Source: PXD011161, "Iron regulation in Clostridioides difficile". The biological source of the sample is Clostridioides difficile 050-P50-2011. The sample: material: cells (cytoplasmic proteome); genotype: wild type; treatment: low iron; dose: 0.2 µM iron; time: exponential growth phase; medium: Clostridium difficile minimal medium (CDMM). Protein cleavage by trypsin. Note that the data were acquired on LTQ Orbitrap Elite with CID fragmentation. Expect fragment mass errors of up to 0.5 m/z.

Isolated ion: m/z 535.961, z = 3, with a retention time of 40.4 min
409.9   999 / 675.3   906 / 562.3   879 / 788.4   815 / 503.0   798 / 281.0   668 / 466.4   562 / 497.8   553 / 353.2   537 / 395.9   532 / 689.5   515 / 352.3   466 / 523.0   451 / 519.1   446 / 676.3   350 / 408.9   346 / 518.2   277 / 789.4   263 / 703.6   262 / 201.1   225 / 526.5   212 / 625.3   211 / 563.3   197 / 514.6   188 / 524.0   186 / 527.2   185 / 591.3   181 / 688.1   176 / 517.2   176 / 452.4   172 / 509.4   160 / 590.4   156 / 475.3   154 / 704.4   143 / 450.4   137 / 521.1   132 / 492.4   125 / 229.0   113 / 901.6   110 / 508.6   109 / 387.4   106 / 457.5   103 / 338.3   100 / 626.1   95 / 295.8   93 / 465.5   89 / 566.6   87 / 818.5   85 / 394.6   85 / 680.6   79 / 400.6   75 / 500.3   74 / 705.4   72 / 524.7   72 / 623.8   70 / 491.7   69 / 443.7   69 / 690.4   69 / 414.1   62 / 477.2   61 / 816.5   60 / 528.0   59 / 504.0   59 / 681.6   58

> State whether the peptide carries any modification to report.
No reportable modification.

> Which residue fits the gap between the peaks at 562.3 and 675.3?
The spacing comes out at 113.0. That corresponds to leucine or isoleucine (L/I), residue mass 113.1.

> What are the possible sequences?
DIKPHNILISNEGR
Estimated confidence: 99%

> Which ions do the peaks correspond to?
475.3: y4
562.3: y5
675.3: y6
338.3: y6^2
788.4: y7
394.6: y7^2
901.6: y8
508.6: y9^2
625.3: y11^2
689.5: y12^2
497.8: y13^3
229.0: b2
591.3: b5
353.2: b6^2
818.5: b7
409.9: b7^2
466.4: b8^2
523.0: b9^2
566.6: b10^2
688.1: b12^2
201.1: a2
563.3: y5 isotope
676.3: y6 isotope
789.4: y7 isotope

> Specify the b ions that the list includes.
b2, b5, b6, b7, b8, b9, b10 and b12.